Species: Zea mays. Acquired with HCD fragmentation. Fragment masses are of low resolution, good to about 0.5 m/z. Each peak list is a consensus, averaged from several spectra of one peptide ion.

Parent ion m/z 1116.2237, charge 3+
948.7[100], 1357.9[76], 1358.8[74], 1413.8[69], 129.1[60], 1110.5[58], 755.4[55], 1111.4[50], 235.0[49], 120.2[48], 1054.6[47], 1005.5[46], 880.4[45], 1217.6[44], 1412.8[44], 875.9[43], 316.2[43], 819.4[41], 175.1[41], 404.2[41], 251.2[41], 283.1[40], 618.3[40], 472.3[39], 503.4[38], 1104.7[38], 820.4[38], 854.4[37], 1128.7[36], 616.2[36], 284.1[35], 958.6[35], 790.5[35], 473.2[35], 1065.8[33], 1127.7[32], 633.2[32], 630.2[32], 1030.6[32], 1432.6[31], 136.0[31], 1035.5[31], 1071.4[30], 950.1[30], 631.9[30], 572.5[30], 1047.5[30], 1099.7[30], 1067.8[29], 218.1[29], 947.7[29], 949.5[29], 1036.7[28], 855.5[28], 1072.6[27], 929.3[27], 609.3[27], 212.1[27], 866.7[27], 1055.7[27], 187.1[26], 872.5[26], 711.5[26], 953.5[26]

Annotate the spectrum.
y2+ +AK = 218.1, y4+ +SV = 404.2, y5+ +V = 503.4, y6+ +D = 618.3, y7+ +H = 755.4, y8+ +V = 854.4, y9+ +V = 953.5, y10+ +T = 1054.6, y11+ +Y = 1217.6, y11++ = 609.3, y13+ +SQ = 1432.6, y24++ = 1357.9, y27+++ +NGK = 1005.5, b2+ +FS = 235.0, b6+ = 633.2, b10++ = 572.5, b12++ +FM = 711.5, b19++ = 1065.8, b14++ or y14++ = 790.5, prec-H2O+++ = 1110.5, F immonium = 120.2, Y immonium = 136.0, y10+ isotope = 1055.7

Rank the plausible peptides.
* FSVNGKPIYHFMGTSTFSQYTVVHDVSVAK - 0.99